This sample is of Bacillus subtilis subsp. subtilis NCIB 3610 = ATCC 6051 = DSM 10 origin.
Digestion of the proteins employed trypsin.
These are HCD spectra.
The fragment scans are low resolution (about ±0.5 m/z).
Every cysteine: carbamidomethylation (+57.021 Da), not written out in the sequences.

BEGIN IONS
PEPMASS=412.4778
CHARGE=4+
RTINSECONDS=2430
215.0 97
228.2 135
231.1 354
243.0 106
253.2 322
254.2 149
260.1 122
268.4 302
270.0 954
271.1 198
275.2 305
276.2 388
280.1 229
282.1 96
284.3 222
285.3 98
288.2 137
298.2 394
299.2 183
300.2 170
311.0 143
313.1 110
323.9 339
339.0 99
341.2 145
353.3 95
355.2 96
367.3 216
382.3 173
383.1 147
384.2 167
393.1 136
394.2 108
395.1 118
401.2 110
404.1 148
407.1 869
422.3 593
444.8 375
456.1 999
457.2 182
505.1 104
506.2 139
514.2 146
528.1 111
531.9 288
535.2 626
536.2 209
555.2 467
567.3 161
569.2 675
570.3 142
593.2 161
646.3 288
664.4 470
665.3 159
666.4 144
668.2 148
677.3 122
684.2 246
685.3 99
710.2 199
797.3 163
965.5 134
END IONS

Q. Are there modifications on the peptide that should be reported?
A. Negative.

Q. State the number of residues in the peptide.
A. Length: 13 residues.

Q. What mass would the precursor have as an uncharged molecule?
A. 1645.882 Da, the result of (m/z minus 1.00728) times 4.

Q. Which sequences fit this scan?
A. EWIRPSDVELFKK 0.99

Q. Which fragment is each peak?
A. 275.2: y2; 422.3: y3; 535.2: y4; 268.4: y4^2; 664.4: y5; 382.3: y6^2; 965.5: y8; 531.9: y9^2; 407.1: y10^3; 444.8: y11^3; 646.3: y5-H2O; 298.2: b2-H2O; 567.3: b4-H2O; 288.2: a2; 536.2: y4 isotope; 665.3: y5 isotope

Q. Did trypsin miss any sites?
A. 1, namely after K12.